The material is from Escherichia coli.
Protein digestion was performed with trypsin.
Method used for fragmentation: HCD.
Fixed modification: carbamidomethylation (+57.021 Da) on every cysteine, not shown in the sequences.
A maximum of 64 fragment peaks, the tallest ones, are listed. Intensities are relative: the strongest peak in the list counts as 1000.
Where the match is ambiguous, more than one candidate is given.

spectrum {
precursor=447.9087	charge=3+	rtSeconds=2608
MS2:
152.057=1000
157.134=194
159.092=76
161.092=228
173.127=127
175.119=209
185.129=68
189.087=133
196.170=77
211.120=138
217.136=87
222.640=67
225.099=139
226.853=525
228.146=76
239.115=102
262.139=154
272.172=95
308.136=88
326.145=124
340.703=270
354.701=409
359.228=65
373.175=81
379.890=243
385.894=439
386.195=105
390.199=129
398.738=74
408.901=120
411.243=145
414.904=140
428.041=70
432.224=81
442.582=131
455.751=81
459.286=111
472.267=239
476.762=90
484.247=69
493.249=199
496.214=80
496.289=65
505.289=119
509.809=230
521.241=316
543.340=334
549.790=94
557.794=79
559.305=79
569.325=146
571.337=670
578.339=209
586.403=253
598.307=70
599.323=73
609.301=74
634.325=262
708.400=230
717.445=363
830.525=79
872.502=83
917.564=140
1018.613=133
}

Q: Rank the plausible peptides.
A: ARPFVHIMQDK (prob. 99%)

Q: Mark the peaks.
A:
| m/z | ion |
|---|---|
| 211.120 | b2-NH3+ |
| 228.146 | b2+ |
| 262.139 | y2+ |
| 354.701 | b6++ |
| 373.175 | y3-NH3+ |
| 386.195 | y6++ |
| 390.199 | y3+ |
| 411.243 | b7++ |
| 472.267 | b4+ |
| 476.762 | b8++ |
| 521.241 | y4+ |
| 543.340 | a5+ |
| 557.794 | y9++ |
| 571.337 | b5+ |
| 598.307 | b10++ |
| 634.325 | y5+ |
| 708.400 | b6+ |

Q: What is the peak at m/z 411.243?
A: mz=411.243; ion=b7++; description=the first 7 residues (ARPFVHI), charge 2+

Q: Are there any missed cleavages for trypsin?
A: Zero.

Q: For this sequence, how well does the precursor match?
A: The expected m/z is 447.9081, making the error +1.4 ppm.

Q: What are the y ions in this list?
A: y2, y3, y4, y5, y6 and y9.